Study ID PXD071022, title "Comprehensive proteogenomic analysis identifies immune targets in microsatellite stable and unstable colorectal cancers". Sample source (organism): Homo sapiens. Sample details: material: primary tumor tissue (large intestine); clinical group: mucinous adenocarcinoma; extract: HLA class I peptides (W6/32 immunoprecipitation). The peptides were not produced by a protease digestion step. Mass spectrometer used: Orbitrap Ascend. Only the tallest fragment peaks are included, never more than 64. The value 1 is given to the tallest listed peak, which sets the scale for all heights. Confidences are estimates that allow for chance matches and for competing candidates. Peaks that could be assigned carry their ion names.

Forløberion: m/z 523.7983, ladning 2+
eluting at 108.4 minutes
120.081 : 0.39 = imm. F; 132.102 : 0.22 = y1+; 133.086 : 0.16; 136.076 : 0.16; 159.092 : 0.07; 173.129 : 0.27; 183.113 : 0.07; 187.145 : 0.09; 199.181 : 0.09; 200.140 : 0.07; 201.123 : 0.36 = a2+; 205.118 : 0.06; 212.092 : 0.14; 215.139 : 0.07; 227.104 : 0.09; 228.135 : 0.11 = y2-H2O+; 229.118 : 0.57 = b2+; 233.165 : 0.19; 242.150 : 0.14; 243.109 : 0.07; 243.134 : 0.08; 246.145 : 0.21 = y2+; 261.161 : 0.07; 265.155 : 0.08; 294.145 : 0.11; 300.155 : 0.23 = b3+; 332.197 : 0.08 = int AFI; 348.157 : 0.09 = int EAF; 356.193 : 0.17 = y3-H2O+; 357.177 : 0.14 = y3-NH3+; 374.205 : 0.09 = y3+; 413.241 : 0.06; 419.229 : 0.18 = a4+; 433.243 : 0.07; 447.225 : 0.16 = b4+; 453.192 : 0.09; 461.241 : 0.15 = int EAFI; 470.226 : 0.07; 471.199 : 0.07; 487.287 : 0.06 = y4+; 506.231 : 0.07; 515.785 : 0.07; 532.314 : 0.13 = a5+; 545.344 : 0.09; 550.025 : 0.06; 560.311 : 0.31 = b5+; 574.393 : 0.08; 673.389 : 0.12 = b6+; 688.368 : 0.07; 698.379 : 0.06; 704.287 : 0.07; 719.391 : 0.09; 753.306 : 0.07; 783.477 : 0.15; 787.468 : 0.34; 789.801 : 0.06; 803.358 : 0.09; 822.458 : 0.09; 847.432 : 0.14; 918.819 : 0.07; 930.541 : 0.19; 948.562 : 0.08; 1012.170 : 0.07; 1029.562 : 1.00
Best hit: VEAFIIQNI
Certainty: 99%
Close rivals: n/a
Elemental formula: C49H79N11O14 | Monoisotopic mass: 1045.5808 Da | Intensity explained: 41% | Bond coverage: 7 of 8 | Protein's organism: Homo sapiens | Precursor neutral mass: 1045.582 Da | Stretches of unproven order: V1-E2